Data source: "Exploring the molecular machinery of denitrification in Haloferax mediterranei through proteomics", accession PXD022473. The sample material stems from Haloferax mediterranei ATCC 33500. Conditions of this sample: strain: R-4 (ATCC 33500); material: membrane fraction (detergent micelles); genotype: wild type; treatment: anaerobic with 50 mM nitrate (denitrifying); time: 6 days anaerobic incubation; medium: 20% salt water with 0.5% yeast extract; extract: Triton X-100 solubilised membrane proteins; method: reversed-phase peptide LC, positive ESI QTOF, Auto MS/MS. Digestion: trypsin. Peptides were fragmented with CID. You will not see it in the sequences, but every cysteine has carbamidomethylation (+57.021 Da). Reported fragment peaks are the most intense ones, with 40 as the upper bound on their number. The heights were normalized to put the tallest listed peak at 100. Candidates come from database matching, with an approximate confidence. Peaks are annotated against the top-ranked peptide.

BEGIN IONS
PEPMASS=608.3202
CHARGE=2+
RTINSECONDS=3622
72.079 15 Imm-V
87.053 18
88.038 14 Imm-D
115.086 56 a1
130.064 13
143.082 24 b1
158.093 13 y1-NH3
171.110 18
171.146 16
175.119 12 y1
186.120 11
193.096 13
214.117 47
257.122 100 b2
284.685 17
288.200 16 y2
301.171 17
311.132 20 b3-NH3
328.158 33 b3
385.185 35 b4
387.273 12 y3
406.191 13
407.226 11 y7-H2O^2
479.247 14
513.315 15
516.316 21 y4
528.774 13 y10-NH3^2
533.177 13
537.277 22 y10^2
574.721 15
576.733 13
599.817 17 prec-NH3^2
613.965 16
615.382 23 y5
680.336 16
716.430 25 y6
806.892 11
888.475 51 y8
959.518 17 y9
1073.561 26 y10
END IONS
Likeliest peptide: [+43.0058]-VNAGDTVEVLR - very likely
Calculated mass: 1214.6255 Da
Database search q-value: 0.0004
From protein: Large ribosomal subunit protein uL24 (rpl24P, I3R7P8)
Residues: 43-53
Protein's organism: Haloferax mediterranei
Order taken from the database: none